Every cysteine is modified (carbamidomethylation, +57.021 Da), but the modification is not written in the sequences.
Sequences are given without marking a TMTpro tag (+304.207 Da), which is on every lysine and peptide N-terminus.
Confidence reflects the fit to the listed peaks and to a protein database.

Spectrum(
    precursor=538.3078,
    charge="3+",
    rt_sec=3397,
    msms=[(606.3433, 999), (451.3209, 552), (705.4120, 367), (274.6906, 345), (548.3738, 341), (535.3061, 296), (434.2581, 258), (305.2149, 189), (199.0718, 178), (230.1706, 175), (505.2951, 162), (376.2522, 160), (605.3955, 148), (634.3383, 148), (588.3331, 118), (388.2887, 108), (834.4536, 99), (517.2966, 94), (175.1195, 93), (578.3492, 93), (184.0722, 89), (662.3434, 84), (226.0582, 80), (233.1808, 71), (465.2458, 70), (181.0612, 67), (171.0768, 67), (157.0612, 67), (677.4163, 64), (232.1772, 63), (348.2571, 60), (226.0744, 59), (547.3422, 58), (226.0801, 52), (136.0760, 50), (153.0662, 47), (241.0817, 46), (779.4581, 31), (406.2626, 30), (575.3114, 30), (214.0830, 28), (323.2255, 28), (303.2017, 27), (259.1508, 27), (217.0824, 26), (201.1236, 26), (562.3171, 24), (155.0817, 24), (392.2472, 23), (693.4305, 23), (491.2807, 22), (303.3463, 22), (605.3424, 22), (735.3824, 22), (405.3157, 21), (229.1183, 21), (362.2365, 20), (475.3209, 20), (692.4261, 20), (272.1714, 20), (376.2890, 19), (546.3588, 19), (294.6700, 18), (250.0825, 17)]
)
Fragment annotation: 606.3433 -> b3+ | 451.3209 -> y1+ | 705.4120 -> b4+ | 274.6906 -> y2++ | 548.3738 -> y2+ | 535.3061 -> b2+ | 434.2581 -> b1+ | 305.2149 -> whole tag | 199.0718 -> internal ES-H2O | 605.3955 -> y3+ | 588.3331 -> b3-H2O+ | 834.4536 -> b5+ | 517.2966 -> b2-H2O+ | 578.3492 -> a3+ | 677.4163 -> a4+ | 779.4581 -> y5+ | 406.2626 -> a1+ | 303.2017 -> y3++ | 217.0824 -> internal ES | 201.1236 -> internal VE-CO | 155.0817 -> internal GP | 229.1183 -> internal VE | 692.4261 -> y4+
Candidates:
#1 ETAVESSGPK	0.99
Modified residues: only the fixed ones
Elemental formula: C57[13C]14H119N13[15N]4O24
Calculated mass: 1611.8965 Da
Intensity explained: 65%
Bond coverage: 9 of 9
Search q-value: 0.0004
Observed mass: 1611.902 Da

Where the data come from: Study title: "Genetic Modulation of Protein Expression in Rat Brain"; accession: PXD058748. This sample is of Rattus norvegicus origin. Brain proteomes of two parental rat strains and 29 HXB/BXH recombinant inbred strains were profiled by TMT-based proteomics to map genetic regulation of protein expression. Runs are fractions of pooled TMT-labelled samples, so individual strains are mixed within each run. Conditions of this sample: material: whole brain. The proteins were cleaved with trypsin. The spectra come from Orbitrap Fusion, and fragmentation was by HCD.